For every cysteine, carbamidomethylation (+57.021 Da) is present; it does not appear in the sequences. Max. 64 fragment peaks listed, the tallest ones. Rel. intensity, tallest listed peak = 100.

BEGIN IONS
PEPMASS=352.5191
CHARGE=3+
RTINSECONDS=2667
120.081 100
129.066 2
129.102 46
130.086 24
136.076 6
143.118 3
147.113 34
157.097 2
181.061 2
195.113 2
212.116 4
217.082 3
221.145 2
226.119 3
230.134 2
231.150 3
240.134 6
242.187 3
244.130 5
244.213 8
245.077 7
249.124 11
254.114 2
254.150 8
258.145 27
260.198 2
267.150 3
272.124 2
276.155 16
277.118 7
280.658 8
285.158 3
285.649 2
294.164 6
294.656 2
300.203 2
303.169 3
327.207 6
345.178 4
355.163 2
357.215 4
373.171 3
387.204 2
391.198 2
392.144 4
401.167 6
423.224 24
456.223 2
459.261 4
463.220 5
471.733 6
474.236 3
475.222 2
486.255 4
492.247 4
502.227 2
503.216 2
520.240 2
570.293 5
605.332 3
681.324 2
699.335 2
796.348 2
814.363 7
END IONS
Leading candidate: LKDEFFEK (0.99)
Mods: none; Error: +1.9 ppm; Matched intensity: 75%; Backbone bonds with an ion: 7 of 7; Precursor neutral mass: 1054.535 Da; Order taken from the database: none
Explained peaks: 120.08 [imm. F], 129.10 [y1-18], 130.09 [y1-17], 147.11 [y1], 212.12 [y3^2], 217.08 [int. DE-28], 242.19 [b2], 244.13 [int. KD], 245.08 [int. DE], 249.12 [int. EF-28], 258.15 [y2-18], 272.12 [y6^3], 276.16 [y2], 277.12 [int. EF], 285.65 [y4^2], 355.16 [int. KDE-18], 357.22 [b3], 373.17 [int. KDE], 392.14 [int. DEF], 423.22 [y3], 463.22 [y7-17^2], 471.73 [y7^2], 486.26 [b4], 520.24 [int. KDEF], 570.29 [y4], 681.32 [y5-18], 699.34 [y5], 796.35 [y6-18], 814.36 [y6]

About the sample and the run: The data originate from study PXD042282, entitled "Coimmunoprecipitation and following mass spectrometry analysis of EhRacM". The sample is from Entamoeba histolytica HM-1:IMSS. The sample: strain: HM-1:IMSS; material: trophozoites; genotype: empty vector (pEhEx-HA mock); treatment: DSP crosslinking; medium: BIS medium; extract: anti-HA co-immunoprecipitation eluate. Digestion: trypsin. The spectra were recorded on Orbitrap Fusion Lumos.